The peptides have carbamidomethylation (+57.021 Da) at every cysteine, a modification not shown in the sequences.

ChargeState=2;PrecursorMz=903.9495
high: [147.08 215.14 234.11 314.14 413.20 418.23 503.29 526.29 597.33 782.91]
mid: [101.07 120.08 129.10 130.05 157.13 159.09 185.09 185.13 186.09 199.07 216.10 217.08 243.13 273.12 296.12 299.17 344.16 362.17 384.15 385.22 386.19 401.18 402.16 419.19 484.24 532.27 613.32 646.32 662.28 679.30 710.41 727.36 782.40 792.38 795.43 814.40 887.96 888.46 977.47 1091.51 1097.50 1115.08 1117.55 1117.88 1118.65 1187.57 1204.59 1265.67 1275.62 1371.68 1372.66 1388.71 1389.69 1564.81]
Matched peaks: 147.08 (y1) | 234.11 (y2) | 362.17 (y3) | 419.19 (y4) | 532.27 (y5) | 646.32 (y6) | 1097.50 (y10) | 185.13 (b2) | 597.33 (b6) | 710.41 (b7) | 1275.62 (b12) | 1388.71 (b13) | 130.05 (y1-NH3) | 216.10 (y2-H2O) | 217.08 (y2-NH3) | 344.16 (y3-H2O) | 401.18 (y4-H2O) | 402.16 (y4-NH3) | 1371.68 (b13-NH3) | 157.13 (a2) | 185.09 (PS internal) | 186.09 (GQ internal) | 273.12 (GQS internal) | 296.12 (PSE-H2O internal) | 299.17 (LGQ internal) | 314.14 (PSE internal) | 413.20 (PSEV internal) | 526.29 (PSEVL internal) | 613.32 (PSEVLS internal) | 101.07 (Imm-Q)
Best candidate: AIPSEVLSNSYNLGQSQ
ID confidence: 99%
Formula: C77H123N21O29; Precursor mass error: +2.7 ppm; Explained intensity: 59%; Cleavages seen: 9 of 16; Observed mass: 1805.884 Da; Order not fixed by the main ion series: A1-I2, P3-V6, S8-Y11

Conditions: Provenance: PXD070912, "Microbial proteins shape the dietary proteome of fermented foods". Metaproteomic survey of 17 fermented foods, each analysed in triplicate, to measure how much microbial protein contributes to the food proteome. This subset holds three tempeh runs. Bead-beating lysis in 5% SDS, S-Trap digestion with trypsin, 1 µg peptides on 75 cm PepMap C18 nanoLC, 140 min gradient, Orbitrap Exploris 480 DDA top-15. Protease: trypsin. The peptide ions were fragmented by HCD; the mass spectrometer was Orbitrap Exploris 480.